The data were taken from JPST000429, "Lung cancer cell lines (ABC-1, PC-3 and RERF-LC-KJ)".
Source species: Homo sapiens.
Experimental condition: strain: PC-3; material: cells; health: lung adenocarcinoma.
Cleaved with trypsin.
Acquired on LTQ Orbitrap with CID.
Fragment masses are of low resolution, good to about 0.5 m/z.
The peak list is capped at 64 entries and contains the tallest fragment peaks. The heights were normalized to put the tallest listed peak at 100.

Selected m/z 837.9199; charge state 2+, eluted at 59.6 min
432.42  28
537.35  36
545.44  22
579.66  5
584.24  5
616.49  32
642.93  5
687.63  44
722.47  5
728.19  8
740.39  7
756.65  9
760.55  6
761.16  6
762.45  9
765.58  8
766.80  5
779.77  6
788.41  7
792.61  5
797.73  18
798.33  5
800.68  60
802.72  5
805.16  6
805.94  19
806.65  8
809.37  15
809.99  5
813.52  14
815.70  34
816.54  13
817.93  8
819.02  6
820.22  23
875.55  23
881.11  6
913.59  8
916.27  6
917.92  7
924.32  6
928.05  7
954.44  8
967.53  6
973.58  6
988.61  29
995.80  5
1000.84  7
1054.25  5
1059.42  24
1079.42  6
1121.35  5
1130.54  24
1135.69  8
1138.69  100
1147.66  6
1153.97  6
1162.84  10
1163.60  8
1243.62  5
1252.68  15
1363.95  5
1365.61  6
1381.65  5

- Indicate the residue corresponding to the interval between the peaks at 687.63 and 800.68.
  The gap equals 113.05 and corresponds to leucine or isoleucine (L/I), which has a residue mass of 113.08.

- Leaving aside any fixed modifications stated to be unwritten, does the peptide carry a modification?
  Yes. What should be reported: oxidation on M1 and oxidation on M2.

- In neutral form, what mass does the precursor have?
  1673.825 Da [(m/z − 1.00728) × 2].

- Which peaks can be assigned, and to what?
  y3 +QER (432.42), y4 +L (545.44), y5 +A (616.49), y6 +A (687.63), y7 +L (800.68), y8 +I (913.59), y10 +PQ (1138.69), y11 +N (1252.68), b4 (537.35), b6 +PQ (762.45), b7 +I (875.55), b8 +L (988.61), b9 +A (1059.42), b10 +A (1130.54), b11 +L (1243.62), y12-NH3 (1363.95)

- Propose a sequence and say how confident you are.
  M(ox)M(ox)QNPQILAALQER
Estimated probability: 99%

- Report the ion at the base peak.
  The ion y10 gives the peak at m/z 1138.69; it corresponds to the last 10 residues (PQILAALQER), charge 1+.

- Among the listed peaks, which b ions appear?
  b4, b6, b7, b8, b9, b10 and b11.

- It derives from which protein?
  Nucleosome assembly protein 1-like 1 (NAP1L1, P55209), residues 42 to 55.

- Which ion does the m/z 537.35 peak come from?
  The peak at m/z 537.35 comes from b4, that is, the first 4 residues (MMQN), charge 1+.